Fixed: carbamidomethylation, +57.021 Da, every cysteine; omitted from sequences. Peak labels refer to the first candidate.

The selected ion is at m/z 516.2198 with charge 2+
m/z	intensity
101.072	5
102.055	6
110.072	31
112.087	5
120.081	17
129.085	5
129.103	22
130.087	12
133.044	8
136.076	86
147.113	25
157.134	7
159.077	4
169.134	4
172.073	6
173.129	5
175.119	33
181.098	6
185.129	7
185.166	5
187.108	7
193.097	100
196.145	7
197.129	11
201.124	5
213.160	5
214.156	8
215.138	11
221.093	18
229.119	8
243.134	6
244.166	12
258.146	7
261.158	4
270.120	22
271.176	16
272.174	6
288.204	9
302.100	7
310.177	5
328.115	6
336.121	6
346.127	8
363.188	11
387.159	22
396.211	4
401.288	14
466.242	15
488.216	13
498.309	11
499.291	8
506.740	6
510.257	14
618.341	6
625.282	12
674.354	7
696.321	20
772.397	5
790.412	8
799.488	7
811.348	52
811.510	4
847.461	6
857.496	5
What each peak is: 147.113: y1; 363.188: y3; 510.257: y4; 625.282: y5; 696.321: y6; 811.348: y7; 221.093: b2; 336.121: b3; 129.103: y1-H2O; 130.087: y1-NH3; 258.146: y2-H2O; 193.097: a2; 302.100: DAD internal; 102.055: imm(E); 120.081: imm(F); 136.076: imm(Y)
Putative peptide: GYDADFSEK (99%)
Modifications: none; Formula: C45H62N10O18; Matched intensity: 49%; Backbone bonds with an ion: 6 of 8; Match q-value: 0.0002; Neutral mass: 1030.425 Da; Order taken from the database: G1-Y2, S7-E8

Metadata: Proteins were digested with trypsin. Fragmented using HCD.